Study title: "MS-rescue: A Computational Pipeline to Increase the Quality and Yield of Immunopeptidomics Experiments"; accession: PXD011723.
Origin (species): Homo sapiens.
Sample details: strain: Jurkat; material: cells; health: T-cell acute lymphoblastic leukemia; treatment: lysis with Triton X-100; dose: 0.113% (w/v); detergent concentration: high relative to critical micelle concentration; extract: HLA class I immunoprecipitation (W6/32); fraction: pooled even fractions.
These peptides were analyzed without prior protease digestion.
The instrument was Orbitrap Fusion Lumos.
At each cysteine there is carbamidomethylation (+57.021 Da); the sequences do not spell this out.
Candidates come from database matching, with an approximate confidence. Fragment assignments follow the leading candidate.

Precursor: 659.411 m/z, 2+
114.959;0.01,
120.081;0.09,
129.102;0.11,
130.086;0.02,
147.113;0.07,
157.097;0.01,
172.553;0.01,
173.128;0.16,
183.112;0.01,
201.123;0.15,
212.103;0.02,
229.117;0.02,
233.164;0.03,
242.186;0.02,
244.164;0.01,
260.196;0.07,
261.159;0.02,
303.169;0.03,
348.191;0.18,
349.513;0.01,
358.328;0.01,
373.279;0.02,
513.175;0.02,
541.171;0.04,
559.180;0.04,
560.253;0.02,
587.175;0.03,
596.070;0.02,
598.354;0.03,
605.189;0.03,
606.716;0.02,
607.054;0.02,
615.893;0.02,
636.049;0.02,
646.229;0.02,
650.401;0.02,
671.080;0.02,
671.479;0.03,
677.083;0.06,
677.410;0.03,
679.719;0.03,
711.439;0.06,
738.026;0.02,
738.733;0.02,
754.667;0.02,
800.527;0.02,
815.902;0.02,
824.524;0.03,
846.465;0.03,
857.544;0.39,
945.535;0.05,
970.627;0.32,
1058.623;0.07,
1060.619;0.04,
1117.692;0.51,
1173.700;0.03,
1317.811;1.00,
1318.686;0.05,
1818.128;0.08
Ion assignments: y1 at 147.11 | y2 at 260.20 | y3 at 373.28 | y6 at 671.48 | y7 at 800.53 | y8 at 857.54 | y9 at 970.63 | y10 at 1117.69 | y11++ at 615.89 | b2 at 201.12 | b3 at 348.19 | b8 at 846.47 | b9 at 945.54 | b10 at 1058.62 | y1-H2O at 129.10 | y1-NH3 at 130.09 | y2-H2O at 242.19 | b2-H2O at 183.11 | a2 at 173.13 | parent-H2O++ at 650.40 | parent at 1317.81 | LF-CO internal at 233.16 | LF internal at 261.16 | imm. F at 120.08
Proposed peptide: SLFIGEKAVLLK (99%)
Chemical formula: C63H108N14O16 | Calculated monoisotopic mass: 1316.8068 Da | Explained intensity: 78% | Source protein: RNA-binding protein 34 (RBM34, P42696) | Location: 400-411 | Order taken from the database: K7-A8